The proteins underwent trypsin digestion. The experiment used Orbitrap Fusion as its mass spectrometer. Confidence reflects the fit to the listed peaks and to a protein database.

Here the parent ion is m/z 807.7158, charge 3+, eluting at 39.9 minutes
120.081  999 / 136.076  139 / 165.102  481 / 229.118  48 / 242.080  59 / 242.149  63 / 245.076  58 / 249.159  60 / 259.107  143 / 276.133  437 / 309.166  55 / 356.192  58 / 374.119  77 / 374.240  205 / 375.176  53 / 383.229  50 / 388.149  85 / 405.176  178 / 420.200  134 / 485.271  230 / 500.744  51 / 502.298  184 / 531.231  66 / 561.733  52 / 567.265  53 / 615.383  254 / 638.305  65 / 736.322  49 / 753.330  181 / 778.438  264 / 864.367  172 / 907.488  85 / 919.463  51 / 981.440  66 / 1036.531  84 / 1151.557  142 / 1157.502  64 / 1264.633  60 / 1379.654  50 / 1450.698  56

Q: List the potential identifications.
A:
#1 FQEPGHQFADLDEEYLQNLK | very strong

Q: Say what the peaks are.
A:
- 374.24: y3
- 502.30: y4
- 615.38: y5
- 778.44: y6
- 907.49: y7
- 1036.53: y8
- 1151.56: y9
- 1264.63: y10
- 1379.65: y11
- 1450.70: y12
- 276.13: b2
- 405.18: b3
- 1157.50: b10
- 485.27: y4-NH3
- 259.11: b2-NH3
- 388.15: b3-NH3
- 229.12: internal DL
- 242.15: internal LQ
- 245.08: internal DE
- 356.19: internal LQN
- 374.12: internal DEE
- 420.20: internal PGHQ
- 567.27: internal PGHQF
- 638.31: internal PGHQFA
- 120.08: immonium F
- 136.08: immonium Y

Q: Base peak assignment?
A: Identity of m/z 120.081: immonium F - the immonium ion of phenylalanine.

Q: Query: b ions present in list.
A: b2, b3 and b10.

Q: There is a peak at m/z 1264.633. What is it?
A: The peak at m/z 1264.633 is the ion y10, which here means the last 10 residues (LDEEYLQNLK), charge 1+.

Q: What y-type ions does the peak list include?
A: y3, y4, y5, y6, y7, y8, y9, y10, y11 and y12.